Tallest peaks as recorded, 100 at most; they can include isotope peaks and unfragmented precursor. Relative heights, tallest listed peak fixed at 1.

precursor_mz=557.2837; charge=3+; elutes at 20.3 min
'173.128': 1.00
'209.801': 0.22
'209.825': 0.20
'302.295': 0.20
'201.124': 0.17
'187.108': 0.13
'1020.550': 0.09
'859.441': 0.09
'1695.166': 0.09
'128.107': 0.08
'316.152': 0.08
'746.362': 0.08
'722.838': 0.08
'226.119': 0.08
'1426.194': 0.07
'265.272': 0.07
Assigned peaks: 173.128 [a2+], 201.124 [b2+], 859.441 [y7+], 316.152 [b3+], 746.362 [y6+], 226.119 [int PQ]
Sequence: TVDVGNPQLSM(+15.99)HSIR
Assignment confidence: 0.90
Not ruled out: none in contention
Mods: oxidation on M11 | Chemical formula: C69H116N22O24S | Calculated mass: 1668.8254 Da | Intensity explained: 55% | Backbone bonds with an ion: 4 of 14 | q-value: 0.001 | Observed mass: 1668.829 Da | Residues whose order the peaks leave open: T1-V2, V4-Q8, S10-R15

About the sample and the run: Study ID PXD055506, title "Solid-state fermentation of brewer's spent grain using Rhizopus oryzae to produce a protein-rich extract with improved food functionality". The study covers Hordeum vulgare and Rhizopus arrhizus. Conditions of this sample: treatment: solid-state fermentation with Rhizopus oryzae; material: brewer's spent grain. The sample was digested using trypsin. MS/MS on Q Exactive HF, fragmentation by HCD.